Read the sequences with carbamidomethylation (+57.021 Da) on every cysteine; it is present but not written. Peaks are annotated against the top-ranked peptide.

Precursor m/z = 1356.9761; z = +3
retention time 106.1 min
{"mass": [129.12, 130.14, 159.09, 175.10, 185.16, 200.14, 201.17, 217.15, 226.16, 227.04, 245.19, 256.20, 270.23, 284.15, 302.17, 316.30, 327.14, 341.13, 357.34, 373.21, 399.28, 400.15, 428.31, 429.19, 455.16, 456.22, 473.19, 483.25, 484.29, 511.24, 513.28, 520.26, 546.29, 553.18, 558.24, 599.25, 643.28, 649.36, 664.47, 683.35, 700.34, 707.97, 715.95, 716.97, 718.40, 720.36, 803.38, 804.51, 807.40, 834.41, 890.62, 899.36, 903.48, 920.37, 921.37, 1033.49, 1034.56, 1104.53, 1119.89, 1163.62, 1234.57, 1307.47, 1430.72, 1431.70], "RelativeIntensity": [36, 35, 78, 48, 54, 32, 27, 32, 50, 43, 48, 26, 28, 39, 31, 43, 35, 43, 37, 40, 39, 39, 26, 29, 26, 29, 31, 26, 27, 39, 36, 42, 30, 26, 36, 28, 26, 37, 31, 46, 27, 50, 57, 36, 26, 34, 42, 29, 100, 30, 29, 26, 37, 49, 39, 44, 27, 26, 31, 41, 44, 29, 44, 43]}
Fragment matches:
175.10: y1
520.26: y4
649.36: y5
720.36: y6
807.40: y7
920.37: y8
1033.49: y9
1104.53: y10
553.18: y10++
1430.72: y13
715.95: y13++
834.41: b7
1163.62: b10
1234.57: b11
159.09: Imm-W
1034.56: y9 isotope
1431.70: y13 isotope
Assignment: LYDAAYHSELAWWTTPFATEDGIPQTALISAEESER (highly likely)
PTMs: none
Cleavages seen: 12 of 35
Protein's organism: Mycolicibacterium smegmatis
Neutral mass: 4067.906 Da
Residues the ladder does not order: L1-H7, S8-L10, W12-I23, P24-T26, E33-E35

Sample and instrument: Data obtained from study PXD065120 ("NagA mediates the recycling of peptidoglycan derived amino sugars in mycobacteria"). Organism(s): Mycolicibacterium smegmatis. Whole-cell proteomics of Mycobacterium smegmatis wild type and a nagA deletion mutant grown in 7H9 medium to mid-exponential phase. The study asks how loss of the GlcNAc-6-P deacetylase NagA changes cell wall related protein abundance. Conditions of this sample: material: whole cells; medium: Middlebrook 7H9; time: mid-exponential phase (OD600 0.8); genotype: nagA deletion mutant. Protein cleavage by trypsin. Instrument: Orbitrap Fusion. Fragments were measured at unit resolution, so match them within 0.5 m/z.